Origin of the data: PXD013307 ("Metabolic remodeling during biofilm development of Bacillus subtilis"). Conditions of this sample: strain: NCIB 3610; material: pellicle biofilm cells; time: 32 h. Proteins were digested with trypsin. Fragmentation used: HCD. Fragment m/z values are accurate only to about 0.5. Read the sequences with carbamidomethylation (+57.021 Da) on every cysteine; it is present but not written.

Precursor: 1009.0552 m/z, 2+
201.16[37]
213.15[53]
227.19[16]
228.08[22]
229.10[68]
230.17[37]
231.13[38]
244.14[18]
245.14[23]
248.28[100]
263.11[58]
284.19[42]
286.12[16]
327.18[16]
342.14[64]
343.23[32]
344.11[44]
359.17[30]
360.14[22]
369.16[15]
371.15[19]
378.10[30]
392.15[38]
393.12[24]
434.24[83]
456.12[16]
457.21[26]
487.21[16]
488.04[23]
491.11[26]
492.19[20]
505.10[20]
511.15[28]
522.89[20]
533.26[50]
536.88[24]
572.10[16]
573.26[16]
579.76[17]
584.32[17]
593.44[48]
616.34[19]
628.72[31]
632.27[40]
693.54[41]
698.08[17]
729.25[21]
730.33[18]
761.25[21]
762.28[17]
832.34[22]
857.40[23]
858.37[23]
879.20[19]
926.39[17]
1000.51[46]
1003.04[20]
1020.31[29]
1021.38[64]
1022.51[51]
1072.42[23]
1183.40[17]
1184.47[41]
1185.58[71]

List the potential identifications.
IVVQAEREFLAEVVGETK
How sure: 99%
Runners-up: -

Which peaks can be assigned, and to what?
| m/z | ion |
|---|---|
| 213.15 | b2 |
| 231.13 | y2-NH3 |
| 248.28 | y2 |
| 284.19 | a3 |
| 359.17 | y3-H2O |
| 434.24 | y4 |
| 533.26 | y5 |
| 536.88 | b9(2+) |
| 593.44 | b10(2+) |
| 632.27 | y6 |
| 693.54 | b12(2+) |
| 761.25 | y7 |
| 832.34 | y8 |
| 1000.51 | parent-H2O(2+) |
| 1072.42 | b9 |
| 1185.58 | b10 |